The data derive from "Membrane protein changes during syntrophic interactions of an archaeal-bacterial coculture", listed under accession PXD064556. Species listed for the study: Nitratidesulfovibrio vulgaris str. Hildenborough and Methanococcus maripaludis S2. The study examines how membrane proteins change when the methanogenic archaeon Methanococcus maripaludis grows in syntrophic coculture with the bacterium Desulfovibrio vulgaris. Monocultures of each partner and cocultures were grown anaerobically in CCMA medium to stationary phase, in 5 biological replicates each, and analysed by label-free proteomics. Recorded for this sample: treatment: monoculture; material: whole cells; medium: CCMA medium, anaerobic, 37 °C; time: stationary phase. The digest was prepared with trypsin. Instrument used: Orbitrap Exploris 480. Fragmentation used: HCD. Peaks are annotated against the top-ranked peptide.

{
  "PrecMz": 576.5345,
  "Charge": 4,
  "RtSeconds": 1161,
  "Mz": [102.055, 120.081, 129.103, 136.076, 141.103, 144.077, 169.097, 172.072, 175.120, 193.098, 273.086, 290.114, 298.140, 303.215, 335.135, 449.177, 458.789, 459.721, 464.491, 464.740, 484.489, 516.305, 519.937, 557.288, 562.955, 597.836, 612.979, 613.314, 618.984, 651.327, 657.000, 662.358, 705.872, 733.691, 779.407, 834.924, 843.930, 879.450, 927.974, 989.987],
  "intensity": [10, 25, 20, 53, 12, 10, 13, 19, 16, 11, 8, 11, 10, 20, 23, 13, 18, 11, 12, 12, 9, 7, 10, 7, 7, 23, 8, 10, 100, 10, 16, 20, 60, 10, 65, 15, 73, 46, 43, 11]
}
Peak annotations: 175.12 -> y1 +R | 303.22 -> y2 +K | 458.79 -> y7^2 | 516.31 -> y8^2 +D | 597.84 -> y9^2 +Y | 662.36 -> y10^2 +E | 705.87 -> y11^2 +S | 779.41 -> y12^2 +F | 519.94 -> y12^3 | 843.93 -> y13^2 +E | 562.96 -> y13^3 | 879.45 -> y14^2 +A | 927.97 -> y15^2 +P | 618.98 -> y15^3 | 657.00 -> y16^3 +N | 172.07 -> b2 +NG | 335.14 -> b3 +Y | 449.18 -> b4 +N | 834.92 -> y13-H2O^2 | 144.08 -> a2 | 141.10 -> int. PA-CO | 169.10 -> int. PA | 298.14 -> int. PAE | 102.06 -> E immonium | 120.08 -> F immonium | 136.08 -> Y immonium
Interpretation: NGYNPAEFSEYDKSRLEKR 99%
Error: +4.8 ppm
Backbone bonds with an ion: 13 of 18
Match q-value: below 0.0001
Source protein: Lysine--tRNA ligase (lysS, P0CW67)
Protein positions: 405-423
Order taken from the database: N1-G2, K13-E17